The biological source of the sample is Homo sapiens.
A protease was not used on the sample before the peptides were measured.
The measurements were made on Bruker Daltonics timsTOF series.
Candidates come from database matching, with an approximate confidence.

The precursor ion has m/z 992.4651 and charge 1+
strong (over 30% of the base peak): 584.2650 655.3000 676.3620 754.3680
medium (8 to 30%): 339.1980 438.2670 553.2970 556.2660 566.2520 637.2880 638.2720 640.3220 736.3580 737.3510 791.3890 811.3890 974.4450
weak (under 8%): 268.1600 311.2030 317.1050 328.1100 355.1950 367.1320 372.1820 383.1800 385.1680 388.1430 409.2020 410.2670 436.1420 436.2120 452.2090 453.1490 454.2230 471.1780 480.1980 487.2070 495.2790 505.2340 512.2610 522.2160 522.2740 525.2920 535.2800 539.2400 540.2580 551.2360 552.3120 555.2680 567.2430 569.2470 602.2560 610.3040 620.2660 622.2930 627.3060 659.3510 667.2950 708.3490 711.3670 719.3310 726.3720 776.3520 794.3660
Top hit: NSDPGLAVGY 0.99
Share of listed intensity explained: 79%
Residues the ladder does not order: N1-S2, P4-G5
What each peak is: 268.1600 [internal PGL] | 317.1050 [b3] | 339.1980 [internal PGLA] | 409.2020 [y4] | 438.2670 [internal PGLAV] | 471.1780 [b5] | 556.2660 [a6] | 566.2520 [b6-H2O] | 567.2430 [b6-NH3] | 584.2650 [b6] | 627.3060 [a7] | 637.2880 [b7-H2O] | 638.2720 [b7-NH3] | 655.3000 [b7] | 676.3620 [y7] | 726.3720 [a8] | 736.3580 [b8-H2O] | 737.3510 [b8-NH3] | 754.3680 [b8] | 791.3890 [y8] | 794.3660 [b9-NH3] | 811.3890 [b9] | 974.4450 [prec-H2O]